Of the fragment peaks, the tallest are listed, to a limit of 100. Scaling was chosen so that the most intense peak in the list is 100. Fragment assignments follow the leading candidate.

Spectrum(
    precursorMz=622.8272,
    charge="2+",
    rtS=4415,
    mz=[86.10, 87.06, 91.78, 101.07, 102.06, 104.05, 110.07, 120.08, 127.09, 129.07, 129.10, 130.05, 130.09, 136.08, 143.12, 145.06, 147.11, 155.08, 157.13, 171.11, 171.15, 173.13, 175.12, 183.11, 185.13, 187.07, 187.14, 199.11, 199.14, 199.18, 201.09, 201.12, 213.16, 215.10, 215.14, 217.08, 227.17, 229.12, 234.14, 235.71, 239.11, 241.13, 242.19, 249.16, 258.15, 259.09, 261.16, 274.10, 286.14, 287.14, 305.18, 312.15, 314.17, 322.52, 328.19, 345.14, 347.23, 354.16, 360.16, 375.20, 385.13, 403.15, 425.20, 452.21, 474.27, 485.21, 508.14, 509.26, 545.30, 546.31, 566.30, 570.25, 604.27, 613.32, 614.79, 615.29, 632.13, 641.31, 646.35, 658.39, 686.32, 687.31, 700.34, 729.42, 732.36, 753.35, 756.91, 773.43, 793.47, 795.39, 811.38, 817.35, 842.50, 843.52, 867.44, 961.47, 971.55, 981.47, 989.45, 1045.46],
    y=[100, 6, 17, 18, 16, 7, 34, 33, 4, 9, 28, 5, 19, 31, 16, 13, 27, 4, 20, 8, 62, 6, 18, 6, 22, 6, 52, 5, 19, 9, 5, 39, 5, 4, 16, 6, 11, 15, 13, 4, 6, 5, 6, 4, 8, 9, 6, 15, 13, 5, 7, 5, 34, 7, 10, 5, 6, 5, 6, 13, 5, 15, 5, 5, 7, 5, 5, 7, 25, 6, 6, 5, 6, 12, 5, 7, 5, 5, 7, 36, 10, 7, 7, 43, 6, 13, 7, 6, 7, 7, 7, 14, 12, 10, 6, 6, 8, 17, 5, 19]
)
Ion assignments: 86.10 (imm L/I), 102.06 (imm E), 145.06 (b2), 175.12 (y1), 274.10 (b3), 287.14 (y2-NH3), 314.17 (internal ELA), 375.20 (y3), 385.13 (b4-H2O), 403.15 (b4), 474.27 (y4), 545.30 (y5), 658.39 (y6), 700.34 (b7), 729.42 (y7), 842.50 (y8), 971.55 (y9)
Call: SGEELALAVAER
Probability correct: 99%
PTMs: none; Elemental formula: C52H89N15O20; Calculated monoisotopic mass: 1243.6408 Da; Precursor error: -0.8 ppm; Matched intensity: 28%; Precursor neutral mass: 1243.640 Da; Peptide ends: one end was not made by the enzyme; Order taken from the database: S1-G2, A10-E11

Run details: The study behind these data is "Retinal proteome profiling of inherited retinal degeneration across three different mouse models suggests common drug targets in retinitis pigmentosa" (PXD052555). The sample is from Mus musculus. Conditions of this sample: material: retina; genotype: Pde6b rd10 homozygous; health: retinitis pigmentosa model; time: postnatal day 38; setting: dark rearing to postnatal day 28, then cyclic light rearing for 9 days; sex: male. The digest was prepared with trypsin. Recorded with HCD fragmentation (instrument: Q Exactive).